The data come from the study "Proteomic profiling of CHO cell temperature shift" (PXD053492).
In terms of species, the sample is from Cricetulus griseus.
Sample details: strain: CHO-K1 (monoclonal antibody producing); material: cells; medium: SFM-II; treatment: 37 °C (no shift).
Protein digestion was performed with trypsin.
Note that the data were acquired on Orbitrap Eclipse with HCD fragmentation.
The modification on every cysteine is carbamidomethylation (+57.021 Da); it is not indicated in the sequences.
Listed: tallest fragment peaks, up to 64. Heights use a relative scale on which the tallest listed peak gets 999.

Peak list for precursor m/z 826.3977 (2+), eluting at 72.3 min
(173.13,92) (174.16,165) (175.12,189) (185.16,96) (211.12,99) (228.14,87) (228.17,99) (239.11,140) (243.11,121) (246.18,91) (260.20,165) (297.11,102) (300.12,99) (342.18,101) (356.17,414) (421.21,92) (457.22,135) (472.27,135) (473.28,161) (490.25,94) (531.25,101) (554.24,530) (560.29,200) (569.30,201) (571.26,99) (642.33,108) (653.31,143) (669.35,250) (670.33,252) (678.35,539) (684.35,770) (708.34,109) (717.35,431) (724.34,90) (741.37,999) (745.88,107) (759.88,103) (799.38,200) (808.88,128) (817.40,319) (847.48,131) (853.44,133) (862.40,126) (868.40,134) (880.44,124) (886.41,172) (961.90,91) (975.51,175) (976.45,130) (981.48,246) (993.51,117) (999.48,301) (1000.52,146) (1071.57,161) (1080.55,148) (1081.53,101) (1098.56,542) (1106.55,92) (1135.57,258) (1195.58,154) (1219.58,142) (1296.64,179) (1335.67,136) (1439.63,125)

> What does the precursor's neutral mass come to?
The expression (m/z − 1.00728) × 2 evaluates to 1650.781 Da.

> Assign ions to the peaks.
297.11,y2
554.24,y4
653.31,y5
853.44,y7
1081.53,y9
1195.58,y10
1296.64,y11
717.35,y12++
356.17,b3
457.22,b4
571.26,b5
670.33,b6
799.38,b7
886.41,b8
999.48,b9
1098.56,b10
678.35,b12++
759.88,b13++
708.34,y12-H2O++
868.40,b8-H2O
981.48,b9-H2O
1080.55,b10-H2O
669.35,b12-H2O++
642.33,a6
817.40,prec-H2O++
211.12,int(HT-CO)
228.17,int(VK)
239.11,int(HT)
421.21,int(KEY)

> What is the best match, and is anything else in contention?
FAHTNVESLVKEYD
Posterior probability: 0.99
Next best: none found

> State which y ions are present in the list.
y2, y4, y5, y7, y9, y10, y11 and y12.

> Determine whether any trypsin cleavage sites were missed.
Yes, 1: after K11.

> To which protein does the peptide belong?
Protein disulfide-isomerase (Pdia3, Q91Z81), residues 184 to 197 (shared; other genes: 2).